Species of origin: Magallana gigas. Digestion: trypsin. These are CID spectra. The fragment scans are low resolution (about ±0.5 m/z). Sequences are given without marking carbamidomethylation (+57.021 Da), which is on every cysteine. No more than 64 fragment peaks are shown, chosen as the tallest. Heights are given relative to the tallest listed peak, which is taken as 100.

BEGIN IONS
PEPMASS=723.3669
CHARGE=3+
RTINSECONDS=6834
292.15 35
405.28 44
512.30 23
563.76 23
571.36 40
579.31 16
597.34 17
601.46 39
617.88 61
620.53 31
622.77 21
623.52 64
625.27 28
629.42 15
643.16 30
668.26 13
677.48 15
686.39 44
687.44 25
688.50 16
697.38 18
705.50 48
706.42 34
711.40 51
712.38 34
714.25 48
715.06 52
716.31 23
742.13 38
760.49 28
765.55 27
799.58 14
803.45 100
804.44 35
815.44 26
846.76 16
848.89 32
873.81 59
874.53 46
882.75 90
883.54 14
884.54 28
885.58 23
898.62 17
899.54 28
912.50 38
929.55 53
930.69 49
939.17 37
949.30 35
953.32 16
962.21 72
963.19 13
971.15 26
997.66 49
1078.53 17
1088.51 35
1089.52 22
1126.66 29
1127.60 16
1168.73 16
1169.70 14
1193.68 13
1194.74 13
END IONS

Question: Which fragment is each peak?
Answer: {"y5": 571.36, "y6 +D": 686.39, "y7 +E": 815.44, "y8 +N": 929.55, "y11++ +LEL": 643.16, "y16++": 882.75, "y17++ +I": 939.17, "b2 +YQ": 292.15, "b3 +I": 405.28, "b6 +PPD": 714.25, "b8 +AV": 884.54, "b10 +LE": 1126.66, "b10++": 563.76, "b11++ +L": 620.53, "b12++ +N": 677.48, "b13++ +E": 742.13, "b14++ +D": 799.58, "b16++ +PE": 912.50, "b17++ +V": 962.21, "b6-NH3": 697.38, "b18++ or b9": 997.66, "y6 isotope": 687.44, "b10 isotope": 1127.60}

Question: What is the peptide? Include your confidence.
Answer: YQIPPDAVLELNEDPEVAR [99%]

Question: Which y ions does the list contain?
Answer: y5, y6, y7, y8, y11, y16 and y17.

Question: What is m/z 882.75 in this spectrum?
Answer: m/z 882.75 is assigned as y16++, that is, the last 16 residues (PPDAVLELNEDPEVAR), charge 2+.

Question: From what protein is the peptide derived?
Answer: Guanine nucleotide-binding protein G(s) subunit alpha (CGI_10022272, K1QTU5), residues 337 to 355 (not unique: other genes encoding it, 1).

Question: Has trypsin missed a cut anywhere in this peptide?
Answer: No site was missed.